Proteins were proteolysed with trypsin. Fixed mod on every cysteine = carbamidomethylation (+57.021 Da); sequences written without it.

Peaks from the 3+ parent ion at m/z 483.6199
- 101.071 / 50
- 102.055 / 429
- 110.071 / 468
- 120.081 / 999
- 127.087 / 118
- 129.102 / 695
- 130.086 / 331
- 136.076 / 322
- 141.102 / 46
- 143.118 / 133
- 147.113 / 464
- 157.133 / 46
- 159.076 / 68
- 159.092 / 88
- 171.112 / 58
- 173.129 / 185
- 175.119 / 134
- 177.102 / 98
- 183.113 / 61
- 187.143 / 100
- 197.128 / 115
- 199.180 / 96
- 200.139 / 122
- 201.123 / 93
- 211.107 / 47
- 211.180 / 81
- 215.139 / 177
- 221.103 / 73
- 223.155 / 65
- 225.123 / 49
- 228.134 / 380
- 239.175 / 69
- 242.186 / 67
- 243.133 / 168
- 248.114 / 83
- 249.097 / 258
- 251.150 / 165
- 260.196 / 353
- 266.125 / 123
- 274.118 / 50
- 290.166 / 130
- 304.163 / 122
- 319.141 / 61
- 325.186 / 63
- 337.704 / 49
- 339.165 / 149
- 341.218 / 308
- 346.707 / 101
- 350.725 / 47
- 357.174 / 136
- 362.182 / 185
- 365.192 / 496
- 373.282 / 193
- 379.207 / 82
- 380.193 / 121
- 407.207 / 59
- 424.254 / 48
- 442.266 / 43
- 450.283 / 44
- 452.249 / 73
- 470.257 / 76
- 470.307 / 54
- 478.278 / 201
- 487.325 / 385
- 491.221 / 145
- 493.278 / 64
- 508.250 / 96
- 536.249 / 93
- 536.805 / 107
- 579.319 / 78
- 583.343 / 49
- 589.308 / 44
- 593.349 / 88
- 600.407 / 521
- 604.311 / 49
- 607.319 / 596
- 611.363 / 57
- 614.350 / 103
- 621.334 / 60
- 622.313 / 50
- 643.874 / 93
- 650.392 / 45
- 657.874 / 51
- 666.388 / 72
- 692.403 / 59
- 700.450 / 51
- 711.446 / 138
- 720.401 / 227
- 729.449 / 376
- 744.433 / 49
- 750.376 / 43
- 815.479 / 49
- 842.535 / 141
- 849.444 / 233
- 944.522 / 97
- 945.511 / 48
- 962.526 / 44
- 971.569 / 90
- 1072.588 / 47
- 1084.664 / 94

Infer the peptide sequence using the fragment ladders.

From precursor m/z 483.6199 and charge 3+, the neutral mass comes to 1447.838 Da.

The y series goes from the C-terminus, and its starting value is water plus a proton (19.018):
y1 147.113: +128.095 = K
y2 260.196: +113.083 = L/I
y3 373.282: +113.086 = L/I
y4 487.325: +114.043 = N
y5 600.407: +113.082 = L/I
y6 729.449: +129.042 = E
y7 842.535: +113.086 = L/I
y8 971.569: +129.034 = E
y9 1084.664: +113.095 = L/I
MH+ minus the last y ion: 364.18 = residues not identified by this step

b series from the N-terminal end, starting value H+ (1.007):
b2 228.134: +227.127 = maybe A + R, or L/I + N, or Q + V; order not shown
b3 365.192: +137.058 = H
b4 478.278: +113.086 = L/I
b5 607.319: +129.041 = E
b6 720.401: +113.082 = L/I
b7 849.444: +129.043 = E
b8 962.526: +113.082 = L/I

Reading, N- to C-terminus: <227.127>HLELELNLLK (unresolved stretches are given as masses). Read L as L or I.

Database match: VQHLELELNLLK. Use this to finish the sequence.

VQ accounts for the 227.127 gap (calc. 227.127).
The peptide's calculated mass is 1447.840 Da.

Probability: 99%
Matched peaks:
* 147.11 = y1+
* 260.20 = y2+
* 373.28 = y3+
* 187.14 = y3++
* 487.33 = y4+
* 600.41 = y5+
* 729.45 = y6+
* 842.54 = y7+
* 971.57 = y8+
* 1084.66 = y9+
* 611.36 = y10++
* 228.13 = b2+
* 365.19 = b3+
* 478.28 = b4+
* 607.32 = b5+
* 304.16 = b5++
* 720.40 = b6+
* 849.44 = b7+
* 962.53 = b8+
* 129.10 = y1-H2O+
* 130.09 = y1-NH3+
* 242.19 = y2-H2O+
* 711.45 = y6-H2O+
* 666.39 = y11-H2O++
* 211.11 = b2-NH3+
* 589.31 = b5-H2O+
* 944.52 = b8-H2O+
* 945.51 = b8-NH3+
* 200.14 = a2+
* 450.28 = a4+
* 692.40 = a6+
* 215.14 = int. LE-CO
* 223.16 = int. HL-CO
* 225.12 = int. LE-H2O
* 243.13 = int. LE
* 251.15 = int. HL
* 266.13 = int. QH
* 339.17 = int. ELN-H2O
* 341.22 = int. LNL
* 357.17 = int. ELN
* 362.18 = int. HLE-H2O
* 379.21 = int. QHL
* 380.19 = int. HLE
* 470.26 = int. LELN
* 493.28 = int. HLEL
* 508.25 = int. QHLE
* 101.07 = imm Q
* 102.06 = imm E
* 110.07 = imm H